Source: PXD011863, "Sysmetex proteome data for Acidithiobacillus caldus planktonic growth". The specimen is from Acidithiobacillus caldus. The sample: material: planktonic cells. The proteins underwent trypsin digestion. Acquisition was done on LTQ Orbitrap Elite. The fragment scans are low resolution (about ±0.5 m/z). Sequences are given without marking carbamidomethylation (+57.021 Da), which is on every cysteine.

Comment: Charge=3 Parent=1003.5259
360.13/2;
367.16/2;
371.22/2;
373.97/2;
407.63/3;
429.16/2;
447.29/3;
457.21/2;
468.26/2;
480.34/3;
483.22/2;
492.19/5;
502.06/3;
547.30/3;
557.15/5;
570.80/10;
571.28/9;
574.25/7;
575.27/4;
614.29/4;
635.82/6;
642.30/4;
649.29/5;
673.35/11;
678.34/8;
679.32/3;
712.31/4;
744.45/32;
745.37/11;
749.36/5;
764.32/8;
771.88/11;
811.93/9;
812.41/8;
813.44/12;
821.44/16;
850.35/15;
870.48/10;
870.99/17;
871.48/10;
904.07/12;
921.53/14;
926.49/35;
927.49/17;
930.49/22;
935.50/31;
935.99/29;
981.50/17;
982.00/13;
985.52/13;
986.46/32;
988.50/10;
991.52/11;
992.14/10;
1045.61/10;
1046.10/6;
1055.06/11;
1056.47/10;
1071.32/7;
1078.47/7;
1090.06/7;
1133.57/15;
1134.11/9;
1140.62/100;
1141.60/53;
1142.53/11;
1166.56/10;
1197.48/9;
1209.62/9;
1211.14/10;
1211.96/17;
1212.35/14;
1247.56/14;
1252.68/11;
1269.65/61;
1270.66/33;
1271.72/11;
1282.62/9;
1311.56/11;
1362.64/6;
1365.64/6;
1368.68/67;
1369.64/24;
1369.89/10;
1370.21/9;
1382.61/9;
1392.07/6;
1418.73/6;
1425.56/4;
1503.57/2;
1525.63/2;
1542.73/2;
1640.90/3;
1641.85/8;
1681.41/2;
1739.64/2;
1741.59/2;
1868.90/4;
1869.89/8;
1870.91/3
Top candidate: TDLDRLVLDVETNGVVEPLWAVQEAAR (near certain)
PTMs: none; Calculated mass: 3007.5615 Da; Precursor error: -1.9 ppm; Intensity explained: 42%; Backbone bonds with an ion: 9 of 26; From protein: DNA-directed RNA polymerase subunit alpha (rpoA, A0A1E7YTV7); Residues: 192-218; Residues whose order the peaks leave open: T1-V7, D9-G14, V16-L19, Q23-A25, A26-R27
Fragment assignments:
| m/z | ion |
|---|---|
| 1140.62 | y10 or b10 |
| 1368.68 | y12 |
| 1269.65 | y11 or b11 |
| 926.49 | b8 |
| 744.45 | y7 |
| 1369.64 | y12+i |
| 930.49 | y8 |
| 927.49 | b8+i |
| 1133.57 | b20^2 |
| 813.44 | b7 |
| 771.88 | b14^2 |
| 1252.68 | b11-NH3 or y11-NH3 |
| 745.37 | y7+i |
| 673.35 | y6 |
| 870.48 | y16^2 or b16^2 |
| 570.80 | b10^2 or y10^2 |
| 1209.62 | b22-NH3^2 or b22-H2O^2 |
| 1282.62 | y23^2 or b23^2 |
| 1382.61 | b25^2 |
| 812.41 | b15-NH3^2 or b15-H2O^2 |
| 574.25 | y5 |
| 575.27 | y5+i |
| 1640.90 | b15 |
| 429.16 | y4-NH3 |